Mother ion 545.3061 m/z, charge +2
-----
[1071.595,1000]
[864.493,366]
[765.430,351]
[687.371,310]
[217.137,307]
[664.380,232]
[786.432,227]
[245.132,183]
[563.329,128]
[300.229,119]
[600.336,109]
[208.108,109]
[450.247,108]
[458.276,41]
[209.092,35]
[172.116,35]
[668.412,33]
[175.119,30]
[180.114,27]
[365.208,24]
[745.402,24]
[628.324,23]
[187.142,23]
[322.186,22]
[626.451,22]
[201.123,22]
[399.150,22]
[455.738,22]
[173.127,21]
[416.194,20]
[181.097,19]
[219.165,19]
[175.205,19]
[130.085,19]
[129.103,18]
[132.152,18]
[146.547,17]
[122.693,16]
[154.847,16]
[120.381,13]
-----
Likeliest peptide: QPVTTIQFR
Match confidence: almost certain
Mods: none
Formula: C49H80N14O14
Share of listed intensity explained: 33%
Cleavages seen: 7 of 8
From protein: NSFL1 cofactor p47 (LOC113495987, A0A7E5VRP3)
Position in protein: 311-319
Taxon: Trichoplusia ni
Stretches of unproven order: Q1-P2
Peak annotations: y(7) (864.493); y(6) (765.430); y(5) (664.380); y(4) (563.329); b(2)-H2O (208.108); y(3) (450.247); b(2)-NH3 (209.092); y(1) (175.119); y(2) (322.186)

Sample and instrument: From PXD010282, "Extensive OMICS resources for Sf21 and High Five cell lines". Species listed for the study: Spodoptera frugiperda and Trichoplusia ni. Experimental condition: strain: High Five; material: cells; extract: tryptic peptides, high pH reversed-phase prefractionated; method: MaxQuant Andromeda peak list, HCD FTMS. The digesting enzyme was trypsin. Multiply charged fragments may be listed at their singly charged m/z, since the data were charge-deconvoluted.